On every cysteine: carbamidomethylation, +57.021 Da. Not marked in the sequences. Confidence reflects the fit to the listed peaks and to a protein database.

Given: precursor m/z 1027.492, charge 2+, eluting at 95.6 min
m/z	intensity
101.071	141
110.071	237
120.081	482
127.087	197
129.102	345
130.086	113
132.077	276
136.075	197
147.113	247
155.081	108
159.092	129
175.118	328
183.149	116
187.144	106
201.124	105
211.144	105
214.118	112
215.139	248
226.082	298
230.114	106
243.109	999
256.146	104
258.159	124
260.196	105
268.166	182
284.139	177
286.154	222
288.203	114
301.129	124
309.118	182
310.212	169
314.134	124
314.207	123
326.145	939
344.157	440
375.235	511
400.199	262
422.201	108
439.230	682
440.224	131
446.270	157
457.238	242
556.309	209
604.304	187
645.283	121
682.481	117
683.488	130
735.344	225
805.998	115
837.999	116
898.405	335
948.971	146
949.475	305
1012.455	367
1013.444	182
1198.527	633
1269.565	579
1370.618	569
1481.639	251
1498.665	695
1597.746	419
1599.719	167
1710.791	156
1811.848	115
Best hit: NQTLVQTAWNYMNDSLR [very high, 99%]
Modifications: none
Monoisotopic mass: 2052.9687 Da
Share of listed intensity explained: 64%
Bonds covered: 14 of 16
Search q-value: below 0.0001
Source protein: Cyclin-L1 (CCNL1, Q9UK58)
Protein's organism: Homo sapiens
Precursor neutral mass: 2052.969 Da
Order taken from the database: N1-Q2, N13-D14
Annotation:
243.109 b2
326.145 b3-H2O
1498.665 y12
439.230 b4-H2O
1198.527 y9
1269.565 y10
1370.618 y11
375.235 y3
344.157 b3
1597.746 y13
1012.455 y8
898.405 y7
175.118 y1
226.082 b2-NH3
1481.639 y12-NH3
215.139 internal-TL
457.238 b4
735.344 y6
556.309 b5
136.075 imm. Y
604.304 y5
101.071 imm. Q
159.092 imm. W
301.129 internal-WN
314.207 internal-TLV
1811.848 y15
288.203 y2
230.114 internal-QT
187.144 internal-TL-CO
201.124 internal-SL

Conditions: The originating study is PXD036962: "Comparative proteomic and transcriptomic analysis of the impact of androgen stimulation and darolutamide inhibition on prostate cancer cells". The sample originates from Homo sapiens. Sample details: strain: VCaP; material: prostate cancer cell line. Digested with trypsin. The mass spectrometer used was Q Exactive Plus, with HCD as the fragmentation method.